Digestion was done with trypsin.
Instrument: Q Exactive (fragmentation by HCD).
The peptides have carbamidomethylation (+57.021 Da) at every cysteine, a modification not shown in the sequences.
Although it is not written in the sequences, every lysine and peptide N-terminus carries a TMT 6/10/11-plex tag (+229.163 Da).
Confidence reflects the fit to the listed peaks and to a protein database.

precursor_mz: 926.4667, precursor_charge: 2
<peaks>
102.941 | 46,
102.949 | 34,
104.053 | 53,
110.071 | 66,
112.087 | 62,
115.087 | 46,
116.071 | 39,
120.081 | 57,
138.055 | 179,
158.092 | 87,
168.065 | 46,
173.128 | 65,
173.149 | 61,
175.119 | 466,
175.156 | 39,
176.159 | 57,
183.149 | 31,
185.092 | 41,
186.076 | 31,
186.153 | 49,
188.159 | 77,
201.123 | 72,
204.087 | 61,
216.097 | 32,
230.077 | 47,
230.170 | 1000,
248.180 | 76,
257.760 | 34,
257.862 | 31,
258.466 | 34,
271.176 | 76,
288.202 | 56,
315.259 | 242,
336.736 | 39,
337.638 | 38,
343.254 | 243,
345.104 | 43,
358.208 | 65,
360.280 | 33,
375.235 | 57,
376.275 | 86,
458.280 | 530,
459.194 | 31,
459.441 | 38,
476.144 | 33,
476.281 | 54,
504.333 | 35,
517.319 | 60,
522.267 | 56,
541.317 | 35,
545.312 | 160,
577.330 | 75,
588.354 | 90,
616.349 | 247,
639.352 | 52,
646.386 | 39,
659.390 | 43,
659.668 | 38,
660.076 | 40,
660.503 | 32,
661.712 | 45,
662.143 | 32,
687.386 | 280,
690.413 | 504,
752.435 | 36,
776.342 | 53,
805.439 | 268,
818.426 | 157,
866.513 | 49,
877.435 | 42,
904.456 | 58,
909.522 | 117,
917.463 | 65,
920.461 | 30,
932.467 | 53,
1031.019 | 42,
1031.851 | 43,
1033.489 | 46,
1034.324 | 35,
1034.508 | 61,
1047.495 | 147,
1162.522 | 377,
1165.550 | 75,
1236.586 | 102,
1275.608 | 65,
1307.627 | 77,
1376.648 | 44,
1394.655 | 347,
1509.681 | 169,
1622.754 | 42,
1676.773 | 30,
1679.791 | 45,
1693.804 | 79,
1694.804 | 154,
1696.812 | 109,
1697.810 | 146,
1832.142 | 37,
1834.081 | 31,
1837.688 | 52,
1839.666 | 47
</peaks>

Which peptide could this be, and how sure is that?
- IDSAAMNDDITTSLR, near certain, 99%

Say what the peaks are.
Imm-M at 104.053, Imm-R-NH3 at 112.087, y1-NH3 at 158.092, int(SL-CO) at 173.128, y1 at 175.119, int(SL) at 201.123, int(ND) at 230.077, tag ion at 230.170, y2-NH3 at 271.176, y2 at 288.202, a1 at 315.259, b1 at 343.254, int(NDD) at 345.104, y3-NH3 at 358.208, y3 at 375.235, b2 at 458.280, int(MNDD) at 476.144, y4 at 476.281, a3 at 517.319, b3 at 545.312, y5 at 577.330, a4 at 588.354, b4 at 616.349, a5 at 659.390, b5 at 687.386, y6 at 690.413, y7 at 805.439, b6 at 818.426, precursor-H2O++ at 917.463, y8 at 920.461, b7 at 932.467, y9 at 1034.508, b8 at 1047.495, b9 at 1162.522, y10 at 1165.550, y11 at 1236.586, b10 at 1275.608, y12 at 1307.627, b11 at 1376.648, y13 at 1394.655, y14 at 1509.681

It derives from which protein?
Exosome complex exonuclease RRP44 (Dis3, Q9CSH3), residues 597 to 611.

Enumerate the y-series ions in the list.
y1, y2, y3, y4, y5, y6, y7, y8, y9, y10, y11, y12, y13 and y14.

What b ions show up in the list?
b1, b2, b3, b4, b5, b6, b7, b8, b9, b10 and b11.

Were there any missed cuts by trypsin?
None were missed.